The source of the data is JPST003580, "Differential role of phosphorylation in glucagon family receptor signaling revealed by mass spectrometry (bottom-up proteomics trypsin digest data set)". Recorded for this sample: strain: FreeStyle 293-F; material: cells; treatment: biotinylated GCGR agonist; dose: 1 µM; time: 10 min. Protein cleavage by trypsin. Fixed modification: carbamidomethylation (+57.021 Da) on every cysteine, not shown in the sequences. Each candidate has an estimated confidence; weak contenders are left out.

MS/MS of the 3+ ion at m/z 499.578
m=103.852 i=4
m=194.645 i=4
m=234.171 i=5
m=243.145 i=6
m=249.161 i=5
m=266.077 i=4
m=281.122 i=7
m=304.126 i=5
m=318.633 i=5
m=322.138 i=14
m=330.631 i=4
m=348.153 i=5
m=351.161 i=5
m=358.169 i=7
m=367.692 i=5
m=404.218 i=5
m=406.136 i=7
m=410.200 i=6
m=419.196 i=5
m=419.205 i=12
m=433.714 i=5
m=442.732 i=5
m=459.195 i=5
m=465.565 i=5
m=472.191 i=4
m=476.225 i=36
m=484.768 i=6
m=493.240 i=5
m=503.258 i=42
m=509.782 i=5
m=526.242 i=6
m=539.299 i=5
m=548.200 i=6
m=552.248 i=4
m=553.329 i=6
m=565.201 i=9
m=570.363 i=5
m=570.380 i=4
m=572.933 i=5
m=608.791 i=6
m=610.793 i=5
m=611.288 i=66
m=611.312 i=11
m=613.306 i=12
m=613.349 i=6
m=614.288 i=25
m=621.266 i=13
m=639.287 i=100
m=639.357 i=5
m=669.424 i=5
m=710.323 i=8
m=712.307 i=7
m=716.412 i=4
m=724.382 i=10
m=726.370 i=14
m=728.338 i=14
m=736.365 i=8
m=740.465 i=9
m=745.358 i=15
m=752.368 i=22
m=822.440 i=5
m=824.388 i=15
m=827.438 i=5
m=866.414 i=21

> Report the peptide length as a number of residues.
13 residues.

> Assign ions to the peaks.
{"243.145": "y2-H2O", "358.169": "y3-NH3", "419.205": "b3", "433.714": "b7 2+", "459.195": "b4-NH3", "476.225": "b4", "503.258": "y5", "614.288": "y6-NH3", "639.287": "b5", "724.382": "a6", "728.338": "y7-NH3", "745.358": "y7", "752.368": "b6", "866.414": "b7"}

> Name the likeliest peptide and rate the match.
RFDGYLNQGANNK (confidence 0.99)